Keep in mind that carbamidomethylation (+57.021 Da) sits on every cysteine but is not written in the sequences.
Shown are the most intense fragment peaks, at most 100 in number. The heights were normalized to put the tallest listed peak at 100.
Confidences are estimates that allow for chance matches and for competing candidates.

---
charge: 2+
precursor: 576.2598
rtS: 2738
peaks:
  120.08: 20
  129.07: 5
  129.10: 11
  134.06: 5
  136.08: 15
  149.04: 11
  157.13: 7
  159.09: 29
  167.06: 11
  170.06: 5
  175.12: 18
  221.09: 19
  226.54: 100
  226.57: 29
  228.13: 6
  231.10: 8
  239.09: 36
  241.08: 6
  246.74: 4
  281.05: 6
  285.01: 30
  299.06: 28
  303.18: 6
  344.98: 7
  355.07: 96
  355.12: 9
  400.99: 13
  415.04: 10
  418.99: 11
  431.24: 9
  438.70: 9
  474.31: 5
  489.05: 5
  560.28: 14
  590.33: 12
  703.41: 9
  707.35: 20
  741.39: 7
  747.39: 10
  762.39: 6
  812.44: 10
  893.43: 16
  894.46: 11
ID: EEWFEQGAR
Estimated confidence: confident
Modified residues: none; Molecular formula: C51H70N14O17; Mass error: +0.6 ppm; Bond coverage: 6 of 8; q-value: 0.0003; Order taken from the database: G7-A8
Labelled peaks: imm. W = 159.09, y6 = 707.35, imm. F = 120.08, y1 = 175.12, y7 = 893.43, y5 = 560.28, y7-17^2 = 438.70, y4 = 431.24, a2 = 231.10, y3 = 303.18, b2-18 = 241.08

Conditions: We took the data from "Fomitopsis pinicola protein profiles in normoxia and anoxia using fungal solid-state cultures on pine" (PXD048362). organism=Fomitopsis pinicola. Proteins were digested with trypsin. The data come from Orbitrap Exploris 480.